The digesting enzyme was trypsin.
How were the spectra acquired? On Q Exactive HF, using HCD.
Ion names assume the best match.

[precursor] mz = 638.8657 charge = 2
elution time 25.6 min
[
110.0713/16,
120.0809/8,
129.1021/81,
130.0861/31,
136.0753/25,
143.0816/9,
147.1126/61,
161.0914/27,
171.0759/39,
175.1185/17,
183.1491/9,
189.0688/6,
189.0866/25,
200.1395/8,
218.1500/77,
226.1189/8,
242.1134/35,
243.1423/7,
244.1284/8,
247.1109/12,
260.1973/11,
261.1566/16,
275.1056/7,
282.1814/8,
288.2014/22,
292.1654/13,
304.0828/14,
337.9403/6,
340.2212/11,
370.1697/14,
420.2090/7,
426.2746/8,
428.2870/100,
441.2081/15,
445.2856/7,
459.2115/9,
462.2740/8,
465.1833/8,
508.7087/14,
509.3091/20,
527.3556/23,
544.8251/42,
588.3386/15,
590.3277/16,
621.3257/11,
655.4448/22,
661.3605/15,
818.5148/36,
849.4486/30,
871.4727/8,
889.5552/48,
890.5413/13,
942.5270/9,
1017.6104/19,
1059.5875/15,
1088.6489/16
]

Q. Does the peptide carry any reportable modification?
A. The answer is no.

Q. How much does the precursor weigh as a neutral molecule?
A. With 1.00728 as the proton mass, (m/z − 1.00728) × 2 = 1275.717 Da.

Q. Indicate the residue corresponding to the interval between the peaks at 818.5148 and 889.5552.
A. That is a gap of 71.0404, so it matches alanine (A) (residue mass 71.0371).

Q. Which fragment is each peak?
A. 147.1126 (y_1+) | 218.1500 (y_2+) | 428.2870 (y_4+) | 527.3556 (y_5+) | 655.4448 (y_6+) | 818.5148 (y_7+) | 889.5552 (y_8+) | 445.2856 (y_8++) | 1017.6104 (y_10+) | 509.3091 (y_10++) | 1088.6489 (y_11+) | 544.8251 (y_11++) | 588.3386 (y_12++) | 189.0866 (b_2+) | 849.4486 (b_9+) | 1059.5875 (b_11+) | 129.1021 (y_1-H2O+) | 130.0861 (y_1-NH3+) | 200.1395 (y_2-H2O+) | 171.0759 (b_2-H2O+) | 242.1134 (b_3-H2O+) | 370.1697 (b_5-H2O+) | 441.2081 (b_6-H2O+) | 161.0914 (a_2+) | 143.0816 (AA internal) | 282.1814 (PIA internal) | 292.1654 (YK internal) | 462.2740 (AYKV internal) | 136.0753 (imm Y)

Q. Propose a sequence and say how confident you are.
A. TSAGAAYKVPIAK [very strong]